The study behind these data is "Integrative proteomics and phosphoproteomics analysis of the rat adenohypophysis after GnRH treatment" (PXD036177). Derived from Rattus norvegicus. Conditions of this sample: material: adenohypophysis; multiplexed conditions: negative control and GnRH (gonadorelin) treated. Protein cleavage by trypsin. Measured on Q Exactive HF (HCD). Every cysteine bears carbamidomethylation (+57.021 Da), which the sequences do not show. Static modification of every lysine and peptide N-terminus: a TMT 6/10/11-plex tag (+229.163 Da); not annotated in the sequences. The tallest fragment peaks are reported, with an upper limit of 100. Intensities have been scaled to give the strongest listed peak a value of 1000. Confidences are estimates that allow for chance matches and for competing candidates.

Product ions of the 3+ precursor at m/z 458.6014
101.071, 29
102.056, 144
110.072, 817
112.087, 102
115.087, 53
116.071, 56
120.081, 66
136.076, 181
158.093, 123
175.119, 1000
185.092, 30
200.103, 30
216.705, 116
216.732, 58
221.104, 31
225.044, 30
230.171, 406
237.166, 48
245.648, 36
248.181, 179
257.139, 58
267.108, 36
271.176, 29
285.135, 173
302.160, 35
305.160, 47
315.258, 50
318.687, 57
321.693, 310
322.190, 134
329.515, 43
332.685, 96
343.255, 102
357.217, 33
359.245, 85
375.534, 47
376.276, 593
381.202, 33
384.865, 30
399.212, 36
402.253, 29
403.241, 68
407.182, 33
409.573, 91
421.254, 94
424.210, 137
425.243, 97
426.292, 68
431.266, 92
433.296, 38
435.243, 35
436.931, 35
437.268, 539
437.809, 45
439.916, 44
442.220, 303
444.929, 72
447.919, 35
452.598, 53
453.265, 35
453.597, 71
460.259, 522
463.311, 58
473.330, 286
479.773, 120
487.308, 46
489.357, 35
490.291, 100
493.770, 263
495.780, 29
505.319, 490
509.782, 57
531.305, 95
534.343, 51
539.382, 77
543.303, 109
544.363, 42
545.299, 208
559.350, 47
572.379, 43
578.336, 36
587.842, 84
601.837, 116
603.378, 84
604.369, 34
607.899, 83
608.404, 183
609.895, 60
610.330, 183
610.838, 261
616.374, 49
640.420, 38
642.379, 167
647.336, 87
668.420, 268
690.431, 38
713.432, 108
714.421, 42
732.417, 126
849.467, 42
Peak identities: y1+ at 376.276, y2+ at 505.319, y3+ at 642.379, y3++ at 321.693, b1+ at 343.255, b2+ at 490.291, b3+ at 603.378, b4+ at 732.417, b5++ at 435.243, y2-H2O+ at 487.308, b2-CH4SO+ at 426.292, b4-CH4SO+ at 668.420, a1+ at 315.258, prec-CH4SO+++ at 437.268, prec-H2O+++ at 452.598, imm E at 102.056, imm H at 110.072, intact tag at 230.171
Proposed peptide: LM[Oxidation]LEHEK
Est. probability: 99%
Other contenders: -
Modifications: oxidation on M2
Precursor mass error: +2.4 ppm
Explained intensity: 36%
Bond coverage: 6 of 6
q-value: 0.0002
Residues the ladder does not order: none